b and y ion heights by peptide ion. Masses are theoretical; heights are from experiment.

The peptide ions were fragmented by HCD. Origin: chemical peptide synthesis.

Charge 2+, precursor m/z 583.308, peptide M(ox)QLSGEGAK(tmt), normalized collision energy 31
1. 276.1013 / 64% [b2]
2. 376.2757 / 16% [y1]
3. 389.1853 / 42% [b3]
4. 447.3128 / 11% [y2]
5. 476.2173 / 9% [b4]
6. 504.3343 / 56% [y3]
7. 633.3769 / 11% [y4]
8. 662.2814 / 3% [b6]
9. 690.3984 / 55% [y5]
10. 777.4304 / 100% [y6]
11. 890.5145 / 50% [y7]

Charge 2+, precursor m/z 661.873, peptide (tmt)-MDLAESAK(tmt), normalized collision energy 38
1. 361.2107 / 23% [b1]
2. 376.2757 / 32% [y1]
3. 447.3128 / 18% [y2]
4. 476.2376 / 100% [b2]
5. 534.3448 / 35% [y3]
6. 589.3217 / 29% [b3]
7. 660.3588 / 29% [b4]
8. 663.3875 / 19% [y4]
9. 734.4246 / 22% [y5]
10. 789.4014 / 27% [b5]
11. 847.5087 / 22% [y6]
12. 876.4334 / 15% [b6]
13. 947.4705 / 6% [b7]
14. 962.5356 / 15% [y7]

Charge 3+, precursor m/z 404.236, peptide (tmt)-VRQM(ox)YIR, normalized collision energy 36
1. 175.1190 / 100% [y1]
2. 226.1368 / 2% [y3^2]
3. 243.1735 / 37% [b2^2]
4. 288.2030 / 44% [y2]
5. 307.2028 / 14% [b3^2]
6. 329.2386 / 30% [b1]
7. 380.7205 / 14% [b4^2]
8. 451.2664 / 67% [y3]
9. 462.2522 / 8% [b5^2]
10. 485.3397 / 19% [b2]

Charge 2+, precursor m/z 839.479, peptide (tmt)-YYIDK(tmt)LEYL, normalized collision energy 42
1. 295.1652 / 3% [y2]
2. 393.2336 / 100% [b1]
3. 556.2969 / 76% [b2]
4. 571.3365 / 26% [b5^2]
5. 627.8785 / 12% [b6^2]
6. 669.3809 / 24% [b3]
7. 692.3998 / 19% [b7^2]
8. 773.9315 / 2% [b8^2]
9. 784.4079 / 79% [b4]
10. 894.5498 / 18% [y5]
11. 1009.5767 / 9% [y6]
12. 1122.6608 / 4% [y7]
13. 1285.7241 / 4% [y8]

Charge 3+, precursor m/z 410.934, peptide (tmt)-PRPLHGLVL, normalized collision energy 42
1. 132.1019 / 16% [y1]
2. 231.1703 / 4% [y2]
3. 242.1657 / 3% [b2^2]
4. 290.6920 / 4% [b3^2]
5. 344.2544 / 10% [y3]
6. 347.2341 / 27% [b4^2]
7. 415.7635 / 62% [b5^2]
8. 444.2743 / 100% [b6^2]
9. 483.3241 / 2% [b2]
10. 500.8163 / 5% [b7^2]
11. 580.3768 / 2% [b3]
12. 693.4609 / 9% [b4]
13. 887.5413 / 3% [b6]

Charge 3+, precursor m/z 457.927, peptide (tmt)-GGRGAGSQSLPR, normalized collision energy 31
1. 175.1190 / 60% [y1]
2. 250.6608 / 20% [b3^2]
3. 272.1717 / 40% [y2]
4. 450.7461 / 20% [b8^2]
5. 472.2878 / 60% [y4]
6. 494.2621 / 100% [b9^2]
7. 550.8041 / 100% [b10^2]
8. 599.3305 / 20% [b11^2]
9. 600.3464 / 40% [y5]
10. 744.3999 / 40% [y7]

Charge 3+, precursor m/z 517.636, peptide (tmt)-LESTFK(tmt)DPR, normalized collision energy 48
1. 175.1190 / 63% [y1]
2. 272.1717 / 100% [y2]
3. 343.2543 / 8% [b1]
4. 472.2969 / 8% [b2]
5. 559.3289 / 4% [b3]
6. 640.3685 / 2% [b7^2]
7. 660.3766 / 4% [b4]
8. 807.4450 / 2% [b5]

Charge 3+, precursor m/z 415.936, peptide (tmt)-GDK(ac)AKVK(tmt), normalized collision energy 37
1. 286.6657 / 3% [b3^2]
2. 287.1917 / 1% [b1]
3. 302.2232 / 4% [y3^2]
4. 376.2757 / 100% [y1]
5. 402.2186 / 21% [b2]
6. 422.7945 / 3% [y5^2]
7. 435.7660 / 7% [b6^2]
8. 475.3441 / 71% [y2]
9. 572.3242 / 38% [b3]
10. 603.4391 / 14% [y3]
11. 643.3613 / 28% [b4]
12. 674.4763 / 5% [y4]
13. 771.4562 / 4% [b5]

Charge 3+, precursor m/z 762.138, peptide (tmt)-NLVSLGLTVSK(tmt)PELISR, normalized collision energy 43
1. 175.1190 / 42% [y1]
2. 262.1510 / 13% [y2]
3. 344.2131 / 100% [b1]
4. 375.2350 / 8% [y3]
5. 457.2972 / 98% [b2]
6. 488.3191 / 35% [y4]
7. 536.3398 / 5% [y7^2]
8. 556.3656 / 69% [b3]
9. 579.8558 / 13% [y8^2]
10. 617.3617 / 2% [y5]
11. 629.3900 / 7% [y9^2]
12. 643.3976 / 64% [b4]
13. 679.9139 / 9% [y10^2]
14. 714.4145 / 61% [y6]
15. 764.9666 / 8% [y12^2]
16. 786.0002 / 9% [b11^2]
17. 813.5032 / 59% [b6]
18. 821.5087 / 5% [y13^2]
19. 865.0247 / 11% [y14^2]
20. 899.0479 / 10% [b13^2]
21. 914.5589 / 7% [y15^2]
22. 926.5872 / 16% [b7]
23. 971.1010 / 3% [y16^2]
24. 1027.6349 / 11% [b8]
25. 1055.6481 / 4% [b16^2]
26. 1071.6724 / 7% [y7]
27. 1126.7034 / 3% [b9]
28. 1158.7043 / 24% [y8]
29. 1213.7354 / 6% [b10]
30. 1257.7728 / 10% [y9]
31. 1358.8204 / 13% [y10]
32. 1471.9045 / 4% [y11]
33. 1528.9260 / 12% [y12]
34. 1642.0101 / 5% [y13]
35. 1729.0421 / 8% [y14]
36. 1828.1105 / 2% [y15]

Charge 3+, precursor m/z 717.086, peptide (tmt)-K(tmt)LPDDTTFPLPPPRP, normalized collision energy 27
1. 116.0706 / 17% [y1]
2. 350.7597 / 26% [b2^2]
3. 387.2371 / 11% [y7^2]
4. 456.7996 / 83% [b4^2]
5. 460.7713 / 13% [y8^2]
6. 514.3130 / 94% [b5^2]
7. 563.3300 / 46% [y5]
8. 564.8369 / 13% [b6^2]
9. 615.3607 / 49% [b7^2]
10. 688.8950 / 100% [b8^2]
11. 773.4669 / 74% [y7]
12. 793.9633 / 69% [b10^2]
13. 920.5353 / 15% [y8]
14. 1122.6306 / 20% [y10]
15. 1237.6576 / 13% [y11]

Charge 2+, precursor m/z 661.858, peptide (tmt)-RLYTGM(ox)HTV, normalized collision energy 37
1. 110.0706 / 100% [immonium H]
2. 219.1339 / 20% [y2]
3. 356.1928 / 20% [y3]
4. 386.2713 / 13% [b1]
5. 410.7476 / 9% [b5^2]
6. 484.2653 / 28% [b6^2]
7. 552.7947 / 34% [b7^2]
8. 603.3185 / 13% [b8^2]
9. 763.4664 / 6% [b4]
10. 820.4879 / 17% [b5]
11. 967.5233 / 26% [b6]
12. 1104.5822 / 9% [b7]

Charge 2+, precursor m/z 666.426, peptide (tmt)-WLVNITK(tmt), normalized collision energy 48
1. 376.2757 / 35% [y1]
2. 416.2495 / 100% [b1]
3. 477.3234 / 32% [y2]
4. 529.3336 / 52% [b2]
5. 590.4075 / 9% [y3]
6. 628.4020 / 17% [b3]
7. 704.4504 / 11% [y4]
8. 742.4449 / 18% [b4]
9. 803.5188 / 5% [y5]
10. 855.5290 / 2% [b5]
11. 916.6029 / 3% [y6]

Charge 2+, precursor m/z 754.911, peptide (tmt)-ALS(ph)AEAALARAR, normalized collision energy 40
1. 175.1190 / 100% [y1]
2. 246.1561 / 11% [y2]
3. 301.2073 / 89% [b1]
4. 414.2914 / 34% [b2]
5. 586.3784 / 3% [y5]
6. 657.4155 / 4% [y6]
7. 728.4526 / 8% [y7]
8. 1107.5648 / 8% [b9]